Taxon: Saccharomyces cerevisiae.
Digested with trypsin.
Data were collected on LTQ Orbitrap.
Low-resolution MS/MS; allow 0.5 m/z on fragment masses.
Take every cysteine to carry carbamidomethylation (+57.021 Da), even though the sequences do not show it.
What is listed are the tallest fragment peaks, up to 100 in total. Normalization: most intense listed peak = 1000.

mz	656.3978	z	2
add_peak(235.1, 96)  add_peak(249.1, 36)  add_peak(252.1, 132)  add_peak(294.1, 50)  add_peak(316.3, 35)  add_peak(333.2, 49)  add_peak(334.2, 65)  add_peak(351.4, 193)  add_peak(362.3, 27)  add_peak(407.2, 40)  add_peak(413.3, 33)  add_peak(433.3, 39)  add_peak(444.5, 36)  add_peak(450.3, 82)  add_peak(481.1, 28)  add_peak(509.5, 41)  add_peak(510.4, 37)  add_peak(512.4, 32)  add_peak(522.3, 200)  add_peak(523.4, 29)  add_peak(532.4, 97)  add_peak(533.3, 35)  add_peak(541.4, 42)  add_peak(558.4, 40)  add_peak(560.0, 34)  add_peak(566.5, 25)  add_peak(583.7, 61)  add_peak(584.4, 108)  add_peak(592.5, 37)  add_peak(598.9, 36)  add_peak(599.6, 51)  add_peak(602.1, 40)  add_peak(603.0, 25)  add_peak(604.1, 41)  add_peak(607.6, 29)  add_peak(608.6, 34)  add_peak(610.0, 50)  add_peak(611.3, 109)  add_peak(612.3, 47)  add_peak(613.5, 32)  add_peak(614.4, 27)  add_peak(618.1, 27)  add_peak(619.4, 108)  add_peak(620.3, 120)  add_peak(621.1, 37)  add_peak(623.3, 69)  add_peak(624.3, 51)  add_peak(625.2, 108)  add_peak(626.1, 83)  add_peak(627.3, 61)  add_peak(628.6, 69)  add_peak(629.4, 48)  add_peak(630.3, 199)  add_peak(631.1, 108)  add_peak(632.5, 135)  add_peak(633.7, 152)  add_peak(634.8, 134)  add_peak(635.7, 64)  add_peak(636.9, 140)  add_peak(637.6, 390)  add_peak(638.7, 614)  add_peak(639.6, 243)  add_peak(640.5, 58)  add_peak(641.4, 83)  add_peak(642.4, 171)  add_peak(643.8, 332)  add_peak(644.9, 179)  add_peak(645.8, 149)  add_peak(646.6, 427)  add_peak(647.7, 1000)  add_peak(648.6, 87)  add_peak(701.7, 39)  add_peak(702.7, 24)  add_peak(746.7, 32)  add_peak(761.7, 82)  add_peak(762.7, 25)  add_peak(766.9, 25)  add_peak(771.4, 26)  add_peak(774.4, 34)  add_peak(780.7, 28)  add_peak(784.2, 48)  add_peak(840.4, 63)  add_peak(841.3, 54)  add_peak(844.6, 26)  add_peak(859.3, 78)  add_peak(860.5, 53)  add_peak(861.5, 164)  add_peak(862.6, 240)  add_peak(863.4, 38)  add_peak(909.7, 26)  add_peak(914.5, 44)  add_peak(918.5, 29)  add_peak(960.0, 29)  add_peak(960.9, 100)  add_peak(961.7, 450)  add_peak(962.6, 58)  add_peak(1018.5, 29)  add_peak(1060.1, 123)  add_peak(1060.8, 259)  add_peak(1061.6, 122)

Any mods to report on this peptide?
Yes, it is modified: a heavy SILAC label on K2, a heavy SILAC label on K6 and a heavy SILAC label on R11.

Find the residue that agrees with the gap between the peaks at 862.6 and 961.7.
Gap of 99.1 observed, consistent with residue mass 99.1 for valine (V).

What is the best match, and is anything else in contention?
- SK(+6)EVEK(+6)AHPIR(+6) (fairly high, 90%)

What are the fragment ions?
| m/z | ion |
|---|---|
| 294.1 | y(2) |
| 333.2 | b(3)-H2O |
| 334.2 | b(3)-NH3 |
| 351.4 | b(3) |
| 433.3 | b(4)-NH3 |
| 450.3 | b(4) |
| 647.7 | precursor-H2O++ |
| 844.6 | y(7)-H2O |
| 862.6 | y(7) |
| 961.7 | y(8) |
| 962.6 | y(8) isotope |
| 1018.5 | b(9) |